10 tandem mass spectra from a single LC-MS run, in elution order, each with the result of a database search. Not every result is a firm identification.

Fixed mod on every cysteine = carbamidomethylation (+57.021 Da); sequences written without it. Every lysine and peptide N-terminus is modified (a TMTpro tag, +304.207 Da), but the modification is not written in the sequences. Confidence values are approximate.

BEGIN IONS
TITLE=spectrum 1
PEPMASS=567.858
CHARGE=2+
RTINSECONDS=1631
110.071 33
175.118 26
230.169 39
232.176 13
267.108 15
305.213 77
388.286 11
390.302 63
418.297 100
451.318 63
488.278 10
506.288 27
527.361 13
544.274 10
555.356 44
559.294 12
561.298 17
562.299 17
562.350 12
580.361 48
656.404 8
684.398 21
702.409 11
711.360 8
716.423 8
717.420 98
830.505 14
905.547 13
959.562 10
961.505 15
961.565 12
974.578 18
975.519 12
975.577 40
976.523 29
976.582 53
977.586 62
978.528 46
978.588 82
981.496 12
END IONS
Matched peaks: nothing assigned
Candidates: unknown

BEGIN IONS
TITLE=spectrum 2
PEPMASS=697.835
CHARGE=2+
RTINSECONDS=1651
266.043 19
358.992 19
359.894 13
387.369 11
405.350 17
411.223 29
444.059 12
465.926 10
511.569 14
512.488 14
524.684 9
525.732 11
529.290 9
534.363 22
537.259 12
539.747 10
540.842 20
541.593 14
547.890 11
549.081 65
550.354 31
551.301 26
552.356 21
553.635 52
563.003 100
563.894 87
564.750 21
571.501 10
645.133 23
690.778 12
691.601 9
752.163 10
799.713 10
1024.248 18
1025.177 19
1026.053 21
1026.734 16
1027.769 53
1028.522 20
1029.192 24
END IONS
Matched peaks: nothing assigned
Candidates: unknown

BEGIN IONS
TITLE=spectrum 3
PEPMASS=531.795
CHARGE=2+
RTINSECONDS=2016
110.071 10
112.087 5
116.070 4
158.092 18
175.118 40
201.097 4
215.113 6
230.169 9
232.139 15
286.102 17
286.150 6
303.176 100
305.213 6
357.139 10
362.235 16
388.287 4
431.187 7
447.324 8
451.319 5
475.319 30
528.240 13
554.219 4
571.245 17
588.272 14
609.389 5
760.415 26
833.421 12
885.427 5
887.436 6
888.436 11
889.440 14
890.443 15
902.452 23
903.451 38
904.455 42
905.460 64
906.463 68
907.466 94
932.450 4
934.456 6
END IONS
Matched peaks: {"y2": 303.176, "y1": 175.118, "b5": 760.415, "y1-17": 158.092, "internal SPGD": 357.139, "y2-17": 286.150, "intact tag": 305.213, "immonium R-17": 112.087}
Candidates:
1. VSPGDQR, probability 30%
2. none of these, probability 70%

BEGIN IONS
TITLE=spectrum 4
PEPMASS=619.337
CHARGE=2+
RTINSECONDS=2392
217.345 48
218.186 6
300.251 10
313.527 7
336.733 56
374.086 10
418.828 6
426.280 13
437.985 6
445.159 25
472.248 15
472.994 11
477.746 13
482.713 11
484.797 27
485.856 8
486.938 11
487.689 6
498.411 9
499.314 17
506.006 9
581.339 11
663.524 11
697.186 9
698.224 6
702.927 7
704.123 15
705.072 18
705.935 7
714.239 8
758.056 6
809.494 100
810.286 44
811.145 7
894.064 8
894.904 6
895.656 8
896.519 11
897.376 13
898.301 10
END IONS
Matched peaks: nothing assigned
Candidates: not identified

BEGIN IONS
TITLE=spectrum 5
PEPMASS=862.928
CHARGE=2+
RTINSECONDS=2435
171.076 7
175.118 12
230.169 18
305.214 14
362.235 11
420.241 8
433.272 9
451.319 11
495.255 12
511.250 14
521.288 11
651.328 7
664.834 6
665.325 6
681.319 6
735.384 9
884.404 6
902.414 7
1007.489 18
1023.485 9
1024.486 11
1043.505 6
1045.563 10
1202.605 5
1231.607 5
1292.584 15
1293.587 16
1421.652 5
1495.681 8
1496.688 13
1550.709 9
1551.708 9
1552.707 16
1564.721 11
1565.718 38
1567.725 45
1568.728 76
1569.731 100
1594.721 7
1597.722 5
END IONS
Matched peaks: nothing assigned
Candidates: none found

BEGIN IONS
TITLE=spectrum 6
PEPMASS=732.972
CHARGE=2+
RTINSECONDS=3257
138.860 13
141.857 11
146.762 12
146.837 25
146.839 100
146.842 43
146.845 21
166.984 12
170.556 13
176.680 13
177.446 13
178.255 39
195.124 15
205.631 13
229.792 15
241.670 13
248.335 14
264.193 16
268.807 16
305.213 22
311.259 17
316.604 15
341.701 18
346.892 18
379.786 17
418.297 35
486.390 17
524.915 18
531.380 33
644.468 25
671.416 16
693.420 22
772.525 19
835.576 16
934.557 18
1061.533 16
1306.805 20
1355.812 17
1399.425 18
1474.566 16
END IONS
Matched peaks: nothing assigned
Candidates: not identified

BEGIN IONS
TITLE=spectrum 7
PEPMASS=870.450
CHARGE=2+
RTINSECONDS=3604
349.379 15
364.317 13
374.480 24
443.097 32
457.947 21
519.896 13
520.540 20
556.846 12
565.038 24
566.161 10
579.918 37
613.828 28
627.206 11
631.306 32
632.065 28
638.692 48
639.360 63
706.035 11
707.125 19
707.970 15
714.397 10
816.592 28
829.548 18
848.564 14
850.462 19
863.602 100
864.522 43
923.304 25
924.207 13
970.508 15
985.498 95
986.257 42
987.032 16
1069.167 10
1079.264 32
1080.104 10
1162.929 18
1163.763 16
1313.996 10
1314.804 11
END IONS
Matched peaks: nothing assigned
Candidates: none found

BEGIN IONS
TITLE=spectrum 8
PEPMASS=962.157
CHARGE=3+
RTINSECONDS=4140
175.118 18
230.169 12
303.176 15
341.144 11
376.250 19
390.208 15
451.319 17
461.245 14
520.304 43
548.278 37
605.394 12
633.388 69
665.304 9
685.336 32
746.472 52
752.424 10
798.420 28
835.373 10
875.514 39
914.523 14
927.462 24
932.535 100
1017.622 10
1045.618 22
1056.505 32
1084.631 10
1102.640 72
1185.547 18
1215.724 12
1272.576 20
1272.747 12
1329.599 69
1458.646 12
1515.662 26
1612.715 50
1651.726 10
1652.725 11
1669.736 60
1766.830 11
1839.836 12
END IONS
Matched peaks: {"y5": 932.535, "y7": 1102.640, "b12": 1669.736, "y1": 451.319, "y8": 1215.724, "b12-18 isotope": 1652.725, "b12-18": 1651.726}
Candidates:
1. M[+15.9949]EYASGGEVFDYLVAHGRMK, probability 60%
2. none of these, probability 40%

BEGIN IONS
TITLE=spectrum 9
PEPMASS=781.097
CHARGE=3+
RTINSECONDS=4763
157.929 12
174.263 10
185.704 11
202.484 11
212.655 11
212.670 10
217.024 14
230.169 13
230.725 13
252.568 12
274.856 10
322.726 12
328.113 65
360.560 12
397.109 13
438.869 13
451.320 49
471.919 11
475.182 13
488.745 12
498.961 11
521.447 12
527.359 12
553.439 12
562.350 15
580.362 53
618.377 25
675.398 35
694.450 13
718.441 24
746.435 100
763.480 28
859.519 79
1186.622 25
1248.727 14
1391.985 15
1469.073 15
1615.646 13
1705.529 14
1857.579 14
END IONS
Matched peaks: {"b5": 746.435, "b6": 859.519, "internal PDD": 328.113, "y2": 580.362, "y1": 451.320, "b4": 675.398, "b9": 1186.622, "b3": 618.377, "a5": 718.441, "y2-18": 562.350, "internal PDDF": 475.182}
Candidates:
1. AELGALPDDFIDSLEK, probability 90%

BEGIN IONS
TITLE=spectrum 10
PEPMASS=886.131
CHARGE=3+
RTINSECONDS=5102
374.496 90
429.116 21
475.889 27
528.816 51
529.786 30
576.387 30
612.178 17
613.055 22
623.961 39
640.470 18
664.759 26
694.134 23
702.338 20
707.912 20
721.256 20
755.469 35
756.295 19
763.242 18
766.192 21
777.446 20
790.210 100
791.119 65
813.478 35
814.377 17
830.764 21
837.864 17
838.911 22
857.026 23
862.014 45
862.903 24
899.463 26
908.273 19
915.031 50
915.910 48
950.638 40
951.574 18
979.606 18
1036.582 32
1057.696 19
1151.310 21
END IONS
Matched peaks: nothing assigned
Candidates: unidentified

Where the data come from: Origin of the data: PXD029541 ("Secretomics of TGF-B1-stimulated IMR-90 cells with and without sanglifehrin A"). This one is from Homo sapiens. The study asks whether the natural product sanglifehrin A, which targets the collagen chaperone cyclophilin B, reduces collagen secretion by activated myofibroblasts. The secreted proteins of TGF-beta1-stimulated IMR-90 lung fibroblasts, with and without sanglifehrin A, were profiled by TMT-labelled quantitative proteomics. Each run holds a fraction of one multiplexed pool. Conditioned medium (secretome) of IMR-90 fibroblasts; trypsin digestion, TMT labelling, pooling and fractionation; LC-MS/MS on an Orbitrap Fusion Lumos. Sample details: strain: IMR-90; material: lung fibroblast culture supernatant (secretome); method: TMT multiplexed, Orbitrap Fusion Lumos; extract: tryptic peptides. The digestion used trypsin.